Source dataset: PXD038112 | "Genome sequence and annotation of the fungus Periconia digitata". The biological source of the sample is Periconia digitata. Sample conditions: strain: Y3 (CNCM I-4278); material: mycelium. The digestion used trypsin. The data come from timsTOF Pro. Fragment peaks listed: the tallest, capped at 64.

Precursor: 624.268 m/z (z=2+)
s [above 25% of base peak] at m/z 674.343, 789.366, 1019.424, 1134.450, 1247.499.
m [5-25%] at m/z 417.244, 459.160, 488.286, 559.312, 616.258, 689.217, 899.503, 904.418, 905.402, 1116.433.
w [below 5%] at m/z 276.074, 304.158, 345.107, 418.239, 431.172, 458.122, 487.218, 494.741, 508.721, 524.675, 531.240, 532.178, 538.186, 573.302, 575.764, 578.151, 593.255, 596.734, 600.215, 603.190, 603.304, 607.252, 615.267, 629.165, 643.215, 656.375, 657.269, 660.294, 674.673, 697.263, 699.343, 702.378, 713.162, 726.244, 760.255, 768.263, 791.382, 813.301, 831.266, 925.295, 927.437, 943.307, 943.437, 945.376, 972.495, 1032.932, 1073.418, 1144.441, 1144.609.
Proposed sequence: LDDDDDAAIER
Confidence: very strong, 99%
Modified residues: none
Protein: ML-like domain-containing protein (PDIGIT_LOCUS15660, A0A9W4XSZ2)
Protein positions: 651-661
Measured neutral mass: 1246.521 Da
Order not fixed by the main ion series: none
Ions assigned: 304.158 = y2, 417.244 = y3, 431.172 = a4, 459.160 = b4, 488.286 = y4, 559.312 = y5, 615.267 = prec-H2O^2+, 674.343 = y6, 689.217 = b6, 760.255 = b7, 789.366 = y7, 813.301 = b8-H2O, 1019.424 = y9, 1073.418 = b10, 1116.433 = y10-H2O, 1134.450 = y10